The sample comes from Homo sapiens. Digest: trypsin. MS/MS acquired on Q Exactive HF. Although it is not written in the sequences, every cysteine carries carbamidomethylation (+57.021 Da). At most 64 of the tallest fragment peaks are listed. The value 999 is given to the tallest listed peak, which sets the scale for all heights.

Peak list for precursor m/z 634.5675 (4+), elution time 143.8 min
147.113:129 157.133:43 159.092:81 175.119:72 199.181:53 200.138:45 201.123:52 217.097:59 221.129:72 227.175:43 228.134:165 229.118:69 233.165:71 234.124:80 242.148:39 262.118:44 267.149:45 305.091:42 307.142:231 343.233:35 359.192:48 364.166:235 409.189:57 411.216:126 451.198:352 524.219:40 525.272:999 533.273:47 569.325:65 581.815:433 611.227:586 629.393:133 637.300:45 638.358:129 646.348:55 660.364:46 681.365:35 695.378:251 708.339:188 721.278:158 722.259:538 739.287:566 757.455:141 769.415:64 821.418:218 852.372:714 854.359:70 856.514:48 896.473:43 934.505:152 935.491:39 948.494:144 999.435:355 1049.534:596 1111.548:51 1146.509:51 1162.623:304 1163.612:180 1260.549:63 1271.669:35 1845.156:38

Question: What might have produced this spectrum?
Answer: HDRDIALLDLINFFIQCSGCK - 99%

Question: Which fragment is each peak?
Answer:
y1 +K	147.113
y2 +C	307.142
y3 +G	364.166
y4 +S	451.198
y5 +C	611.227
y6 +Q	739.287
y7 +I	852.372
y8 +F	999.435
y9 +F	1146.509
y10 +N	1260.549
b3 +HDR	409.189
b4 +D	524.219
b5 +I	637.300
b6 +A	708.339
b7 +L	821.418
b7^2	411.216
b8 +L	934.505
b9 +D	1049.534
b9^2	525.272
b10 +L	1162.623
b10^2	581.815
b11^2 +I	638.358
b12^2 +N	695.378
y4-H2O^2	217.097
y6-H2O	721.278
y6-NH3	722.259
internal LL-CO	199.181
internal IN-CO	200.138
internal DI-CO	201.123
internal LL	227.175
internal IN	228.134
internal DI	229.118
internal NF-CO	234.124
internal IQ	242.148
internal NF	262.118
internal CSG	305.091

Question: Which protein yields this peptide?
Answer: Cohesin subunit SA-2 (STAG2, Q8N3U4), residues 108 to 128.